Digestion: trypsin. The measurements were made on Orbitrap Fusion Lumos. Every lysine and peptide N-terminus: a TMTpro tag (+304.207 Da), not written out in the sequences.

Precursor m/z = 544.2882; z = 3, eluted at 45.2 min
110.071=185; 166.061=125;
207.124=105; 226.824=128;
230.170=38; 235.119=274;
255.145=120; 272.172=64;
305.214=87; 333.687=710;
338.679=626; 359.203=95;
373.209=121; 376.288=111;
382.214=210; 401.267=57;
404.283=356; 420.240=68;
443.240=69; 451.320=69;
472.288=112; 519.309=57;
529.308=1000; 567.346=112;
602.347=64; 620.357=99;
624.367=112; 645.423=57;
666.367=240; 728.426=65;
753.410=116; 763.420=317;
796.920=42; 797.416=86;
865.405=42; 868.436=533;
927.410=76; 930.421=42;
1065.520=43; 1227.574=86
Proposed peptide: VYGEDPHGLSPR
P(correct): 99%
Chemical formula: C66[13C]7H112N18[15N]2O22
Order not fixed by the main ion series: P11-R12
What each peak is: 272.172 is y2 +PR, 359.203 is y3 +S, 472.288 is y4 +L, 529.308 is y5 +G, 666.367 is y6 +H, 333.687 is y6²⁺, 763.420 is y7 +P, 382.214 is y7²⁺, 1227.574 is y11, 404.283 is b1 +V, 567.346 is b2 +Y, 624.367 is b3 +G, 753.410 is b4 +E, 868.436 is b5 +D, 255.145 is y2-NH3, 373.209 is y7-H2O²⁺, 376.288 is a1, 207.124 is PH-CO internal, 235.119 is PH internal, 110.071 is imm(H), 305.214 is cleaved tag